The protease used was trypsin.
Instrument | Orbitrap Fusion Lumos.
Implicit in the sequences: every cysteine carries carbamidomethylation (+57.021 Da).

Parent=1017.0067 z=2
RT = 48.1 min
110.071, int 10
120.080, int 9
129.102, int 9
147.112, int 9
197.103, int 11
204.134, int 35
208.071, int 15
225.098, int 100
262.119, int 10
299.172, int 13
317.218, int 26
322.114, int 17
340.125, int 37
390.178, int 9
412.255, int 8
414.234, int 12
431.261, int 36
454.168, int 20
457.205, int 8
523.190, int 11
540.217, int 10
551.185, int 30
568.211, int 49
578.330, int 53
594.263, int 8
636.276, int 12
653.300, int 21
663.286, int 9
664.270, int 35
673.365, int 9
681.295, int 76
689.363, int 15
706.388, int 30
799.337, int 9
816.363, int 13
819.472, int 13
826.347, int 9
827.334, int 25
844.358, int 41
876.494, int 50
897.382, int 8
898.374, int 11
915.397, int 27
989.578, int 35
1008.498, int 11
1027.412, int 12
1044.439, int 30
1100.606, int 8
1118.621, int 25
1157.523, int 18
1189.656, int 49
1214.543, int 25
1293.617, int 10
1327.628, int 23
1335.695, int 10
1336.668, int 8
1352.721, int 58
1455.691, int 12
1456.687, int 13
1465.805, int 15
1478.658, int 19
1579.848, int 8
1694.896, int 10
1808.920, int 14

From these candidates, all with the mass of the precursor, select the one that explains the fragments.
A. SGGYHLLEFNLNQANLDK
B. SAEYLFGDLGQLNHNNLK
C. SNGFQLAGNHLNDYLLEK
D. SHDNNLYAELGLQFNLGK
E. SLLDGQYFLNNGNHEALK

D, SHDNNLYAELGLQFNLGK.

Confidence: 99%
Peak annotations:
110.071,imm. H
120.080,imm. F
129.102,y1-H2O
147.112,y1
197.103,a2
204.134,y2
225.098,b2
262.119,int(FN)
299.172,int(GLQ)
317.218,y3
322.114,b3-H2O
340.125,b3
390.178,int(QFN)
412.255,int(LGLQ)
414.234,y4-NH3
431.261,y4
454.168,b4
457.205,int(DNNL)
540.217,a5
551.185,b5-NH3
568.211,b5
578.330,y5
653.300,a6
663.286,b6-H2O
664.270,b6-NH3
681.295,b6
689.363,y6-NH3
706.388,y6
816.363,a7
819.472,y7
826.347,b7-H2O
827.334,b7-NH3
844.358,b7
876.494,y8
897.382,b8-H2O
898.374,b8-NH3
915.397,b8
989.578,y9
1008.498,prec-NH3^2
1027.412,b9-NH3
1044.439,b9
1100.606,y10-H2O
1118.621,y10
1157.523,b10
1189.656,y11
1214.543,b11
1327.628,b12
1335.695,y12-NH3
1352.721,y12
1455.691,b13
1456.687,b13 13C
1465.805,y13
1579.848,y14
1808.920,y16